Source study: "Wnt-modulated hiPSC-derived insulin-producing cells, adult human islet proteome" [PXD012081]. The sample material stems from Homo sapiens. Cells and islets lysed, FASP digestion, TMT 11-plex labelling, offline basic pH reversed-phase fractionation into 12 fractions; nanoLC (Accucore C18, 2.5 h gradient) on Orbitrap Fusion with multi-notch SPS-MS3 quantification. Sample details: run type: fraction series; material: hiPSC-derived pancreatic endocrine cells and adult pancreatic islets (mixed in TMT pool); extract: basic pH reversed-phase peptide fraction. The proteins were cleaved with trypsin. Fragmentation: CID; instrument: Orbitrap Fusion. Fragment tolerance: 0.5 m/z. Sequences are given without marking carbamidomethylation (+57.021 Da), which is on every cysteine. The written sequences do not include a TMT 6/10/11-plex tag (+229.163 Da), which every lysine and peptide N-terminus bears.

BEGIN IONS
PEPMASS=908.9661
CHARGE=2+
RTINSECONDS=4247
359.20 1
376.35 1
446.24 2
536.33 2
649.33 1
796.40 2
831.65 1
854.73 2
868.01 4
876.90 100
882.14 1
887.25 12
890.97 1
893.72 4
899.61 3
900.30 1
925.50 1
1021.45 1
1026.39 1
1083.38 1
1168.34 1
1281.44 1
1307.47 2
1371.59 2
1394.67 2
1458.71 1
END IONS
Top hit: ESPTM(+15.99)TEFLCK (90%)
PTMs: oxidation on M5
Elemental formula: C73[13C]8H131N15[15N]2O25S2
Monoisotopic mass: 1815.9153 Da
Error: +1.3 ppm
Intensity explained: 6%
From protein: 1-acyl-sn-glycerol-3-phosphate acyltransferase epsilon (AGPAT5, Q9NUQ2)
Protein's organism: Homo sapiens
Observed mass: 1815.918 Da
Order taken from the database: E1-S2, P3-E7
Interpreted peaks:
ion	m/z
y1	376.35
y2	536.33
y3	649.33
y4	796.40
b2	446.24
b7	1021.45